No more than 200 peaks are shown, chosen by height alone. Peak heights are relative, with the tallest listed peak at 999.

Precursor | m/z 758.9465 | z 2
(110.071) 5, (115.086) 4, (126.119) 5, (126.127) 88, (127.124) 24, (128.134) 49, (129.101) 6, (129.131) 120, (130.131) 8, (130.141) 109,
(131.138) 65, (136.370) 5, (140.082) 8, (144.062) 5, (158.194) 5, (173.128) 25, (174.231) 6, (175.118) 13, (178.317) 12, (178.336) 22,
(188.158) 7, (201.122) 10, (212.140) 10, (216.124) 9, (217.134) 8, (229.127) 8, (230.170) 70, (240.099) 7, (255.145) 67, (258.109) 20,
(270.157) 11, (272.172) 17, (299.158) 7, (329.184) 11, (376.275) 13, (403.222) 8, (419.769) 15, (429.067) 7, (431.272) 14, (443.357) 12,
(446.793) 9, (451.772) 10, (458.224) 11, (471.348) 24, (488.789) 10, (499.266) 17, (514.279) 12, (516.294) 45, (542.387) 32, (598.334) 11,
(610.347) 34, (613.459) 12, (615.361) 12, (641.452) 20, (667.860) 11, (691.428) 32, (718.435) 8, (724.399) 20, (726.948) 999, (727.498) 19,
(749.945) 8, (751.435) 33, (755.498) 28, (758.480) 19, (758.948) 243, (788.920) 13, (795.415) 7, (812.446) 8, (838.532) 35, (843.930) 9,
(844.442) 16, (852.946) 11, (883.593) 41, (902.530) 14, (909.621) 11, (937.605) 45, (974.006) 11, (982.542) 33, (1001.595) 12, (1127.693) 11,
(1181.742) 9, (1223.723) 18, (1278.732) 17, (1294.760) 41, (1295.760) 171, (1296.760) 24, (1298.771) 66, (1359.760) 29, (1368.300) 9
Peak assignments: y1 +R at 175.118; y2 +P at 272.172; y4 +PF at 516.294; y5 +V at 615.361; b2 +K[TMT6plex]L at 471.348; b3 +A at 542.387; b4 +V at 641.452; b5 +N at 755.498; b6 +M[Oxidation] at 902.530; b6(2+) at 451.772; b7 +V at 1001.595; y2-17 at 255.145; y4-17 at 499.266; y5-17 at 598.334; y7-64 at 812.446; y9-64 at 982.542; b6-64 at 838.532; b7-64 at 937.605; a2 at 443.357; a4 at 613.459; a5 at 727.498; p-64(2+) at 726.948; p-18(2+) at 749.945; p(2+) at 758.948; tag ion at 230.170; tag reporter at 126.119; tag reporter at 126.127; tag reporter at 127.124; tag reporter at 128.134; tag reporter at 129.131; tag reporter at 130.131; tag reporter at 130.141; tag reporter at 131.138
Best match: K[TMT6plex]LAVNM[Oxidation]VPFPR - possible; else [TMT6plex]-KLAVNM[Oxidation]VPFPR - unlikely
Too few site-determining ions to place the modification firmly.

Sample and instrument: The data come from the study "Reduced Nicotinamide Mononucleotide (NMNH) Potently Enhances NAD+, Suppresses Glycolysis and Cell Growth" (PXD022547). Source species: Homo sapiens. Experimental condition: material: cultured cells. The peptides come from proteins digested with trypsin. Which instrument and fragmentation? Orbitrap Fusion Lumos and HCD.